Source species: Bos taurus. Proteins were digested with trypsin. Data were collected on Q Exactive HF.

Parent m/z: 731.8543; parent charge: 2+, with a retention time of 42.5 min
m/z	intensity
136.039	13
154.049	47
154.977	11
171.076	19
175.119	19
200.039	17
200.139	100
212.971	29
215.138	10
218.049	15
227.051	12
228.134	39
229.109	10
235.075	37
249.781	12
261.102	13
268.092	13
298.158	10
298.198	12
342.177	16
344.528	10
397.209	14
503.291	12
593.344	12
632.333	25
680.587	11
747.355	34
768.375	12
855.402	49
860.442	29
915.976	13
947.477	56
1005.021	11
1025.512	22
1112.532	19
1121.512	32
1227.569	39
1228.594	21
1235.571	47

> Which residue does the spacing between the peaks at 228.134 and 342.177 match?
Peak-to-peak difference 114.043; matches asparagine (N), residue mass 114.043.

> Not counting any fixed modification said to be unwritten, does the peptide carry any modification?
Yes, the following: propionamide on C4.

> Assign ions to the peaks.
y_1 +R = 175.12, y_4 +SLQ = 503.29, y_5 +E = 632.33, y_6 +D = 747.36, y_7 +I = 860.44, y_8 +S = 947.48, y_9 +C(pam) = 1121.51, y_10 +N = 1235.57, b_2 +NI = 228.13, b_3 +N = 342.18, a_2 = 200.14

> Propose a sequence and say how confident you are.
NINC(pam)SIDESLQR
Confidence: 99%
Alternative assignments: none
Further peaks fit a co-eluting peptide: SM(ox)DSGISLEESYK/2 at m/z 731.32, with b_2 = 235.08, y_3 = 397.21, y_6 = 768.38, y_7 = 855.40, y_9 = 1025.51, y_11 = 1227.57